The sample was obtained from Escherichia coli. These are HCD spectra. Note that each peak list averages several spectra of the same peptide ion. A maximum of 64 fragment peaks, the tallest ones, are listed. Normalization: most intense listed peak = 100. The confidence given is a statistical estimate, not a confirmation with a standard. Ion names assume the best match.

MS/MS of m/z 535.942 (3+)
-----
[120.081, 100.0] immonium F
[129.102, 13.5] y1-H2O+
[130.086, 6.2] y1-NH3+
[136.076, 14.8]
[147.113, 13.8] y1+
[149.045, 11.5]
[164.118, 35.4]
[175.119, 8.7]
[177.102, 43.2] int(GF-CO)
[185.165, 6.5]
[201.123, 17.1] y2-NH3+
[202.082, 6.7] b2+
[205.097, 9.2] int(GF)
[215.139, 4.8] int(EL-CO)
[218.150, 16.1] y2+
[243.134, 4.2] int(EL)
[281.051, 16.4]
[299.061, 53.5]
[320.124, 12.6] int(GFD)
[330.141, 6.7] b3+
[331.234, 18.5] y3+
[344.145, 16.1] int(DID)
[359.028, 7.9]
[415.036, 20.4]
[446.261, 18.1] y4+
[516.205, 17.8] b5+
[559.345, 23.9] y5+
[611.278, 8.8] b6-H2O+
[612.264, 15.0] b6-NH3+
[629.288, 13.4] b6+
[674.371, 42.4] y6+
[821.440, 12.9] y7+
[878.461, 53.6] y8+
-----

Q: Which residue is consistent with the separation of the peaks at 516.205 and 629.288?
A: The step is 113.083; leucine or isoleucine (L/I) has residue mass 113.084 and matches it.

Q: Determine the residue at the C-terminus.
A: That is lysine (K).

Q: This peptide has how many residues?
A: Its length is 15 residues.

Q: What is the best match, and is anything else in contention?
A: NSQGELVGFDIDLAK 99%

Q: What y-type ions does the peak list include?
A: y1, y2, y3, y4, y5, y6, y7 and y8.

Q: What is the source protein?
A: Histidine-binding periplasmic protein (hisJ, P0AEU0), residues 43 to 57.

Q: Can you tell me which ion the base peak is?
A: The peak at m/z 120.081 is immonium F: the immonium ion of phenylalanine.